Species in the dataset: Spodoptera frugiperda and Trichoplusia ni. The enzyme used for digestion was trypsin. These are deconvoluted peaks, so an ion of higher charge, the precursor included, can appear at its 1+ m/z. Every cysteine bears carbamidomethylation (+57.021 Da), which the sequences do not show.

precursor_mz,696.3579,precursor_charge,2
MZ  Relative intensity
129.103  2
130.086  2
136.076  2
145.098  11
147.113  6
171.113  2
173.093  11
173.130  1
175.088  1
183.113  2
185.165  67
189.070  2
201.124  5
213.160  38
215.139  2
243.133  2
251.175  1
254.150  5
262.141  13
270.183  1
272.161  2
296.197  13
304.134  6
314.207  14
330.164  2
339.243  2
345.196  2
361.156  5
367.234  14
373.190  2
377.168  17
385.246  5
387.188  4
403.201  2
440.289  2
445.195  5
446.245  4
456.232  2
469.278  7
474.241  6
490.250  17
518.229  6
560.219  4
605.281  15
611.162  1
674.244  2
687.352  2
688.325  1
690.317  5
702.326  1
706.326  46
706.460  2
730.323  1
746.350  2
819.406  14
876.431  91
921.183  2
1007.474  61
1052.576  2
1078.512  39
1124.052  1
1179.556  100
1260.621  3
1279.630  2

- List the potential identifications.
  #1 LVTAMGITDIDDK, probability 0.99

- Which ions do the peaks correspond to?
  129.103 (y1-H2O); 130.086 (y1-NH3); 145.098 (int TA-CO); 147.113 (y1); 171.113 (int GI); 173.093 (int TA); 173.130 (int VT-CO); 183.113 (int VT-H2O); 185.165 (a2); 189.070 (int MG); 201.124 (int VT); 213.160 (b2); 215.139 (int IT); 254.150 (int VTA-H2O); 262.141 (y2); 272.161 (int VTA); 296.197 (b3-H2O); 304.134 (int TAM); 314.207 (b3); 330.164 (int ITD); 361.156 (int TAMG); 367.234 (b4-H2O); 373.190 (int AMGI); 377.168 (y3); 385.246 (b4); 387.188 (int GITD); 403.201 (int VTAM); 445.195 (int TDID); 490.250 (y4); 605.281 (y5); 687.352 (p-H2O²⁺); 706.326 (y6); 819.406 (y7); 876.431 (y8); 1007.474 (y9); 1078.512 (y10); 1179.556 (y11); 1260.621 (y12-H2O)

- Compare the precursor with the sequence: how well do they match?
  The computed m/z is 696.3580; the error is therefore -0.1 ppm.

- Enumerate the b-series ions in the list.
  b2, b3 and b4.